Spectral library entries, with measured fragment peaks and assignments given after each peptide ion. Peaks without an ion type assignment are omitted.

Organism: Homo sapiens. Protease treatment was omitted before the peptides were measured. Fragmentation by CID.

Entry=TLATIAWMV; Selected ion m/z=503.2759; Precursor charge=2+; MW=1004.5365
187.144 = 5.5 a2
215.139 = 6.8 b2
249.127 = 68.5 y2
258.124 = 11.2 int(AW)
286.176 = 5.6 b3
318.127 = 6.7 int(WM)
387.223 = 11.8 b4
389.165 = 20.8 int(AWM)
435.206 = 87.5 y3
482.298 = 67.1 b5-H2O
506.243 = 9.0 y4
553.335 = 22.3 b6-H2O
571.345 = 100.0 b6
619.328 = 14.1 y5
720.375 = 7.9 y6
739.415 = 34.8 b7-H2O
757.425 = 86.1 b7
791.412 = 11.4 y7
870.456 = 37.0 b8-H2O
888.465 = 95.5 b8
Assignment confidence: 99%

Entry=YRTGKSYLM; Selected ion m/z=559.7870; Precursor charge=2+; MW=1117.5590
263.142 = 19.6 y2
303.145 = 22.8 b2-NH3
320.172 = 24.9 b2
364.186 = 12.8 int(SYL)
419.714 = 7.4 b7-H2O 2+
428.718 = 11.4 b7 2+
476.256 = 33.5 b8-H2O 2+
478.240 = 9.6 b4
485.261 = 85.0 b8 2+
606.336 = 100.0 b5
675.358 = 21.7 b6-H2O
693.366 = 7.0 b6
799.402 = 15.0 y7
828.441 = 6.5 a7
838.419 = 5.6 b7-H2O
856.432 = 51.7 b7
969.525 = 8.9 b8
Assignment confidence: 99%

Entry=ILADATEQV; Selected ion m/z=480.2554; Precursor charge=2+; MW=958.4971
199.180 = 10.7 a2
227.176 = 14.4 b2
228.134 = 19.4 y2-H2O
229.118 = 16.7 y2-NH3
246.145 = 32.3 y2
298.213 = 11.4 b3
359.156 = 12.7 int(TEQ)
375.187 = 28.3 y3
413.239 = 10.0 b4
484.277 = 21.9 b5
585.323 = 36.7 b6
662.300 = 14.4 y6
696.357 = 11.5 b7-H2O
714.367 = 43.7 b7
733.337 = 14.4 y7
824.419 = 11.2 b8-H2O
842.426 = 100.0 b8
Assignment confidence: 99%

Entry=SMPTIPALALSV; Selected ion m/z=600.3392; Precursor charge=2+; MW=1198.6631
205.119 = 3.4 y2
318.202 = 1.6 y3
371.229 = 2.8 y4-H2O
389.240 = 7.4 y4
512.254 = 30.8 b5-H2O
530.265 = 54.9 b5
670.414 = 100.0 y7
811.439 = 10.7 b8
882.478 = 5.3 b9
981.597 = 2.5 y10
995.559 = 6.6 b10
1082.590 = 1.9 b11
Assignment confidence: 99%